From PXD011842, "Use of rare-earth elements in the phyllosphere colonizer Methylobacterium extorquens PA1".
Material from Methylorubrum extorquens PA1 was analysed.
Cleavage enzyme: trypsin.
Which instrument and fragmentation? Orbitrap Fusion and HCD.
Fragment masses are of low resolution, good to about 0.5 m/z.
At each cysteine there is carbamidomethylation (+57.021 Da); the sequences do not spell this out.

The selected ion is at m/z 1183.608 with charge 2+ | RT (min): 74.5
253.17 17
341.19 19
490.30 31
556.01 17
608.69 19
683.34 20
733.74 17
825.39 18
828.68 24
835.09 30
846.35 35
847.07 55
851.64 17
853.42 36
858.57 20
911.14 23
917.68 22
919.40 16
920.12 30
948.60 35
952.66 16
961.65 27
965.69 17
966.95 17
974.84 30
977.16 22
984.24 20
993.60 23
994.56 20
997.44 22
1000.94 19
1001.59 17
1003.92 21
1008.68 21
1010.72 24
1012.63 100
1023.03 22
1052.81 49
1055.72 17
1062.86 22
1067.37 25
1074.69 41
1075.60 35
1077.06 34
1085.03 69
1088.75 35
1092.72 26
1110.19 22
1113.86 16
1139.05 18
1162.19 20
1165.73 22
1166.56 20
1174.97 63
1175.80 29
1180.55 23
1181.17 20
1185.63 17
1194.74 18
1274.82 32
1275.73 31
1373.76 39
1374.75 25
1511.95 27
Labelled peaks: y4 (490.30) | y7 +INE (846.35) | y8 +D (961.65) | y9 +L (1074.69) | y11 +TV (1274.82) | y12 +V (1373.76) | b10 (993.60) | b11 +V (1092.72) | b19++ (974.84) | a12 (1165.73) | y7-H2O or a9 (828.68) | a10 or b19-H2O++ (965.69) | p-H2O++ (1174.97) | y9 iso1 (1075.60) | y11 iso1 (1275.73) | y12 iso1 (1374.75)
Assignment: TLEAGGPETHVTVLDINEAMLR
P(correct): 90%
Modifications: none | Intensity explained: 29% | Bonds covered: 7 of 21 | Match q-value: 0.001 | Order not shown by the fragments: T1-H10, T12-V13, I16-E18, M20-R22